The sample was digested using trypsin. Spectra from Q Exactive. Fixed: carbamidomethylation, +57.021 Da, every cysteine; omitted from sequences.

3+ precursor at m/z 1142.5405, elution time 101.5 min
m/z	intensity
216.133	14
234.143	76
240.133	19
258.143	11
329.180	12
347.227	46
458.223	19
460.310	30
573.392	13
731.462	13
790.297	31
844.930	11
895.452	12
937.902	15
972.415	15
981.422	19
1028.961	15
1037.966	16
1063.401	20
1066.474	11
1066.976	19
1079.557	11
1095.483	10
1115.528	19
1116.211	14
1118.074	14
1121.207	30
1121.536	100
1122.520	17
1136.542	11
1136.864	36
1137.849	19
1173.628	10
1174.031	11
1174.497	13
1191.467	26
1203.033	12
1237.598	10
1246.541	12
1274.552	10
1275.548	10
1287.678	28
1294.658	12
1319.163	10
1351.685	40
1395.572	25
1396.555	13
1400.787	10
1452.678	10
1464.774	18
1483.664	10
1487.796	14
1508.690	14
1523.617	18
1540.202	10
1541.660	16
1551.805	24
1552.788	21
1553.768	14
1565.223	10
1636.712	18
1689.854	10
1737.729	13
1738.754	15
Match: KEAESCDCLQGFQISHSLGGGTGAGM(ox)GTLLISK (prob. 90%)
PTMs: oxidation on M26
Chemical formula: C142H233N41O51S3
Monoisotopic mass: 3424.6061 Da
Precursor error: -1.9 ppm
Backbone bonds with an ion: 9 of 32
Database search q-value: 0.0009
Precursor neutral mass: 3424.600 Da
Order taken from the database: K1-E2, S5-G25, G27-T28, S32-K33
Identified fragments:
| m/z | ion |
|---|---|
| 234.143 | y2 |
| 347.227 | y3 |
| 460.310 | y4 |
| 573.392 | y5 |
| 731.462 | y7 |
| 258.143 | b2 |
| 329.180 | b3 |
| 458.223 | b4 |
| 1274.552 | b25(2+) |
| 1483.664 | b29(2+) |
| 1540.202 | b30(2+) |
| 216.133 | y2-18 |
| 1294.658 | y26-18(2+) |
| 240.133 | b2-18 |
| 1121.207 | prec-64(3+) |
| 1136.542 | prec-18(3+) |
| 1136.864 | prec-17(3+) |
| 1121.536 | prec-64(3+) isotope |